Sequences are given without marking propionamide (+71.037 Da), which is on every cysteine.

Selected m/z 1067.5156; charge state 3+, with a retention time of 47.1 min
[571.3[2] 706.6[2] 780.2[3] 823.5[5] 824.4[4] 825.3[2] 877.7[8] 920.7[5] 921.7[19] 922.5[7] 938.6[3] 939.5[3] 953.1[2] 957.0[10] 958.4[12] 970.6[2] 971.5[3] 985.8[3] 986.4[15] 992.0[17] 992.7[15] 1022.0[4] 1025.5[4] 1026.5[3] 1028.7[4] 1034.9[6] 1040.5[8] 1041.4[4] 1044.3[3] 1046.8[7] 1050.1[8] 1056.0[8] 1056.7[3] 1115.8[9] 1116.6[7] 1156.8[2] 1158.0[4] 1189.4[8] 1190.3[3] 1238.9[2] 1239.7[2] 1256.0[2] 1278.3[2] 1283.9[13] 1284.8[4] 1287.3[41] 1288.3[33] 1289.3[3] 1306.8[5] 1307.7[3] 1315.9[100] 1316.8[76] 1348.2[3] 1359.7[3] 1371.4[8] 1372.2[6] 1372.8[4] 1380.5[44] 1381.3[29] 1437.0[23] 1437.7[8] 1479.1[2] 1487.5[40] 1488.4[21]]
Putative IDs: {"VQTLEGPVM(+15.99)TSEAPVSFEKESSGATAATMTK": 0.99}
Modifications: oxidation on M9; Intensity explained: 50%; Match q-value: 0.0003; Order taken from the database: V1-Q2, P7-M9, T10-E12, P14-V15, S16-E20, S22-A24, T25-K31
Ions assigned: 571.3: b5 | 823.5: y16^2 | 877.7: y26^3 | 921.7: y18^2 | 938.6: y10 | 957.0: y19^2 | 958.4: y28^3 | 971.5: b9 | 992.0: y29^3 | 1025.5: y11 | 1026.5: y11 isotope | 1056.0: y21-H2O^2 | 1115.8: y22^2 | 1239.7: b24^2 | 1287.3: y25^2 | 1315.9: y26^2 | 1359.7: b13 | 1380.5: y27^2 | 1437.0: y28^2 | 1487.5: y29^2

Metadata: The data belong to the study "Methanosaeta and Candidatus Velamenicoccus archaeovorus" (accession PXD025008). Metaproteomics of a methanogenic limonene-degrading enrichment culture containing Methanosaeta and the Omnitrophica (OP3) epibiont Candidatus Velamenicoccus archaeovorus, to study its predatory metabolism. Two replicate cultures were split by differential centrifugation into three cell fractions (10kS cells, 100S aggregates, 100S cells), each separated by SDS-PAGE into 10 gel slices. Sample conditions: run type: fraction series; organism: Methanosaeta and Candidatus Velamenicoccus archaeovorus (enrichment culture); material: cells; medium: methanogenic medium with limonene as carbon source; fraction: gel slice 10. The digestion used trypsin. The instrument was LTQ Orbitrap Velos, and the fragmentation method was CID. Low-resolution MS/MS; allow 0.5 m/z on fragment masses.